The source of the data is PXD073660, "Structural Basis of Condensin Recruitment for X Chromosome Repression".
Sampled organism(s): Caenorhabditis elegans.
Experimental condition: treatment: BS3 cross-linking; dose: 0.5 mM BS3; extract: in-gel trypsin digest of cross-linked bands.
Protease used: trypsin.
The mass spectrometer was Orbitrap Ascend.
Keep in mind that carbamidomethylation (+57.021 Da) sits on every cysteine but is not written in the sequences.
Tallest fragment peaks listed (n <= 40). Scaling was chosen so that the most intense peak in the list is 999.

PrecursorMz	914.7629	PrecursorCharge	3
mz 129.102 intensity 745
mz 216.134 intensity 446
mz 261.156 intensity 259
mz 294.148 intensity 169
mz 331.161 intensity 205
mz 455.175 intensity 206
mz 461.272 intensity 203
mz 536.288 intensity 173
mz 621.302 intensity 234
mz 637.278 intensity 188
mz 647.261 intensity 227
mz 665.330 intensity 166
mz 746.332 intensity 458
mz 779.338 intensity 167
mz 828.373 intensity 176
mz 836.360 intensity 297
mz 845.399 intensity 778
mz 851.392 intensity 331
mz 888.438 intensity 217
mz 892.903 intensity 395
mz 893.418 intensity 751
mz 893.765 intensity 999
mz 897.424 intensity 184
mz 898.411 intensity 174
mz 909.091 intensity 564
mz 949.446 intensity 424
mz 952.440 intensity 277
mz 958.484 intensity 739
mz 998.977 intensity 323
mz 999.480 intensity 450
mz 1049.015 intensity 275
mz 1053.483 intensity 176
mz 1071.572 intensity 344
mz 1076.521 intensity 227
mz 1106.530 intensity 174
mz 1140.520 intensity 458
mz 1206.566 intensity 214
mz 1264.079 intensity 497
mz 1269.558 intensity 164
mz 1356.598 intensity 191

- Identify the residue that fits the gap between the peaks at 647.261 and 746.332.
  The gap comes to 99.071. The residue that fits is valine (V), residue mass 99.068.

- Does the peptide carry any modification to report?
  Reportable modification: yes; oxidation on M24.

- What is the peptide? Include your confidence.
  1. SKDSNDVVILNSNSESTTGEENKM(+15.99)K: near certain

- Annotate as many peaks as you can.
  y1-18: 129.102
b2: 216.134
y2: 294.148
b3: 331.161
y4: 536.288
b6: 647.261
y5: 665.330
b7: 746.332
y14^2+: 779.338
b8-17: 828.373
y15^2+: 836.360
b8: 845.399
y7: 851.392
y8-64: 888.438
y16^2+: 892.903
precursor-17^3+: 909.091
y17^2+: 949.446
y8: 952.440
b9: 958.484
y18^2+: 998.977
y18^2+ iso1: 999.480
y9: 1053.483
b10: 1071.572
y10-64: 1076.521
y10: 1140.520
y22^2+: 1206.566
y23^2+: 1264.079
y11: 1269.558
y12: 1356.598

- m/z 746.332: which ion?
  The signal at m/z 746.332 is annotated b7: the first 7 residues (SKDSNDV), charge 1+.

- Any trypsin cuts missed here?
  2, namely after K2 and K23.

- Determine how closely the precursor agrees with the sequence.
  Theory gives m/z 914.7627; the error is then +0.3 ppm.